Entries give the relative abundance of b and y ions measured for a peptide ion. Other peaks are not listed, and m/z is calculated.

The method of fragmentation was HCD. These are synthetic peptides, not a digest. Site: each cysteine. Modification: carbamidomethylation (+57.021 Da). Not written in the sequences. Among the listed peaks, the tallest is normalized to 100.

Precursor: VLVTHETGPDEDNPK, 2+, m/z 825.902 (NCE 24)
1407.639 = 38% [b13]
1339.576 = 32% [y12]
1293.596 = 27% [b12]
1238.528 = 32% [y11]
1178.569 = 12% [b11]
1101.469 = 69% [y10]
1049.526 = 20% [b10]
972.427 = 80% [y9]
871.379 = 63% [y8]
837.446 = 17% [b8]
814.358 = 18% [y7]
780.425 = 45% [b7]
776.368 = 13% [y14(2+)]
719.826 = 91% [y13(2+)]
679.377 = 65% [b6]
670.292 = 100% [y12(2+)]
619.768 = 60% [y11(2+)]
602.278 = 18% [y5]
550.335 = 30% [b5]
473.235 = 20% [y4]
413.276 = 19% [b4]
358.208 = 40% [y3]
312.228 = 13% [b3]
244.166 = 65% [y2]
213.160 = 44% [b2]

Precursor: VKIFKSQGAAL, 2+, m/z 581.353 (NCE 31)
1030.604 = 11% [b10]
959.567 = 24% [b9]
934.536 = 100% [y9]
888.530 = 5% [b8]
831.509 = 5% [b7]
821.452 = 55% [y8]
703.450 = 2% [b6]
674.383 = 17% [y7]
616.418 = 4% [b5]
546.288 = 9% [y6]
531.819 = 40% [y10(2+)]
515.806 = 19% [b10(2+)]
488.323 = 9% [b4]
480.287 = 10% [b9(2+)]
459.256 = 6% [y5]
341.255 = 28% [b3]
331.198 = 3% [y4]
228.171 = 64% [b2]
203.139 = 33% [y2]
132.102 = 20% [y1]

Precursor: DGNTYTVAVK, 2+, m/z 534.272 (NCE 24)
921.431 = 3% [b9]
895.488 = 12% [y8]
822.363 = 3% [b8]
781.445 = 73% [y7]
751.326 = 1% [b7]
680.398 = 100% [y6]
652.257 = 1% [b6]
551.210 = 3% [b5]
517.334 = 66% [y5]
448.248 = 10% [y8(2+)]
416.287 = 14% [y4]
391.226 = 2% [y7(2+)]
388.146 = 31% [b4]
317.218 = 30% [y3]
287.099 = 29% [b3]
246.181 = 13% [y2]
173.056 = 21% [b2]
147.113 = 35% [y1]

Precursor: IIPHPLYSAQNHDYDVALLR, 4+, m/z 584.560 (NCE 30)
1215.612 = 4% [y10]
1101.569 = 3% [y9]
964.510 = 5% [y8]
937.973 = 100% [y16(2+)]
889.447 = 3% [y15(2+)]
849.483 = 4% [y7]
832.905 = 15% [y14(2+)]
751.373 = 8% [y13(2+)]
741.383 = 1% [y19(3+)]
707.857 = 3% [y12(2+)]
703.689 = 11% [y18(3+)]
686.420 = 2% [y6]
672.339 = 1% [y11(2+)]
671.338 = 9% [y17(3+)]
625.651 = 3% [y16(3+)]
571.393 = 8% [y5]
551.288 = 1% [y9(2+)]
472.324 = 4% [y4]
401.287 = 3% [y3]
288.203 = 2% [y2]
227.175 = 12% [b2]
175.119 = 3% [y1]

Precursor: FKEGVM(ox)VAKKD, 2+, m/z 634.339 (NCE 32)
1006.539 = 18% [b9]
992.508 = 100% [y9]
878.444 = 17% [b8]
863.466 = 42% [y8]
807.407 = 10% [b7]
806.444 = 6% [y7]
708.339 = 8% [b6]
707.376 = 16% [y6]
567.821 = 40% [b10(2+)]
561.303 = 28% [b5]
560.805 = 47% [y10(2+)]
560.340 = 11% [y5]
503.773 = 2% [b9(2+)]
496.758 = 6% [y9(2+)]
461.272 = 20% [y4]
405.213 = 40% [b3]
390.235 = 23% [y3]
276.171 = 71% [b2]
262.140 = 63% [y2]

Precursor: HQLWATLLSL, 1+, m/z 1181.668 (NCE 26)
1050.573 = 41% [b9]
963.541 = 100% [b8]
850.457 = 65% [b7]
803.466 = 6% [y7]
737.373 = 20% [b6]
636.325 = 39% [b5]
565.288 = 19% [b4]
379.209 = 13% [b3]
266.125 = 9% [b2]

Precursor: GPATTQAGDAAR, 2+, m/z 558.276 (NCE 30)
961.470 = 43% [y10]
890.433 = 82% [y9]
789.385 = 100% [y8]
688.337 = 73% [y7]
627.310 = 9% [b7]
560.279 = 73% [y6]
556.273 = 5% [b6]
529.765 = 24% [y11(2+)]
489.242 = 53% [y5]
445.720 = 5% [y9(2+)]
432.220 = 7% [y4]
428.214 = 12% [b5]
395.196 = 3% [y8(2+)]
344.672 = 3% [y7(2+)]
327.166 = 36% [b4]
317.193 = 23% [y3]
226.119 = 45% [b3]
175.119 = 7% [y1]
155.081 = 57% [b2]

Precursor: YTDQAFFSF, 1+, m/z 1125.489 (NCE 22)
962.425 = 1% [y8]
960.410 = 45% [b8]
873.378 = 100% [b7]
861.378 = 5% [y7]
746.351 = 7% [y6]
726.309 = 100% [b6]
618.292 = 6% [y5]
579.241 = 59% [b5]
547.255 = 8% [y4]
508.204 = 18% [b4]
400.187 = 3% [y3]
380.145 = 4% [b3]
265.118 = 3% [b2]
253.118 = 2% [y2]

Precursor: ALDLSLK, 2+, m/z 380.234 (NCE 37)
688.424 = 5% [y6]
575.340 = 41% [y5]
460.313 = 26% [y4]
347.229 = 55% [y3]
300.155 = 4% [b3]
260.197 = 67% [y2]
185.128 = 20% [b2]
147.113 = 100% [y1]